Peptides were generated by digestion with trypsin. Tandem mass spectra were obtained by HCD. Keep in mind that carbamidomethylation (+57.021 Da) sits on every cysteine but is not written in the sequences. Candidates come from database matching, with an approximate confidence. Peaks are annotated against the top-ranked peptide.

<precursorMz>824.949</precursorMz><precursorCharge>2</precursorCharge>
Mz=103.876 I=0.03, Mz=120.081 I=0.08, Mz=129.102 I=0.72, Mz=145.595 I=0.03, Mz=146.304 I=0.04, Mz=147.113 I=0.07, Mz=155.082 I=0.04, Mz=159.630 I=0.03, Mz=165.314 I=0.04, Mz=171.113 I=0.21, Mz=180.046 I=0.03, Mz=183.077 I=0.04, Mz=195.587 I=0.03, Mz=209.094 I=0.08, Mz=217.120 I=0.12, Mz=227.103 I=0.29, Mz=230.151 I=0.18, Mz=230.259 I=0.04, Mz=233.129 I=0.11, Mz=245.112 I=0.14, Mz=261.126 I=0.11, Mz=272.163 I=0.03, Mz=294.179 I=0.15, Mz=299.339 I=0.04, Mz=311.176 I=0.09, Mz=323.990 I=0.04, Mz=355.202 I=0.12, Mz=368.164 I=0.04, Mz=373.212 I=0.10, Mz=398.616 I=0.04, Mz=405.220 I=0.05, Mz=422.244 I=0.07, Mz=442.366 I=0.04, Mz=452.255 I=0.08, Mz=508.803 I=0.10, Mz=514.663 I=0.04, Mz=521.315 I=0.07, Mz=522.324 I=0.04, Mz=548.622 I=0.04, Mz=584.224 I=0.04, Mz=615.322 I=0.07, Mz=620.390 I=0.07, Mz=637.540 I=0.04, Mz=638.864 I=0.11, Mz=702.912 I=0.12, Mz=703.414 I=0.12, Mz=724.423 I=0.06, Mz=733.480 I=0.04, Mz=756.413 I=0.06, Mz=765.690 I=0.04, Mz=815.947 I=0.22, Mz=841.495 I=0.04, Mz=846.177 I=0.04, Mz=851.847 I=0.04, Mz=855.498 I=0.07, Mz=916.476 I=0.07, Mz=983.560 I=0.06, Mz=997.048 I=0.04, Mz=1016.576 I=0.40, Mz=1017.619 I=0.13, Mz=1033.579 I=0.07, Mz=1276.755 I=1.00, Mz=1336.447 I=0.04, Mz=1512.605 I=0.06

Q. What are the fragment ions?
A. 120.081 [F immonium] | 129.102 [y1-H2O] | 147.113 [y1] | 217.120 [a2] | 227.103 [b2-H2O] | 245.112 [b2] | 294.179 [y2] | 355.202 [b3-H2O] | 373.212 [b3] | 405.220 [y3-NH3] | 422.244 [y3] | 452.255 [b4-H2O] | 521.315 [y4] | 615.322 [b5-H2O] | 815.947 [p-H2O(2+)] | 1016.576 [y9]

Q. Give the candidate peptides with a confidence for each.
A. (ac)-TTKPYPADIVVQFK
How sure: confident
Competing matches: nothing close

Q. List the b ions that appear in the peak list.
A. b2 and b3.

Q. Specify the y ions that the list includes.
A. y1, y2, y3, y4 and y9.

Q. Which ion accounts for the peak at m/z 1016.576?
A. Peak m/z 1016.576 -> y9: the last 9 residues (PADIVVQFK), charge 1+.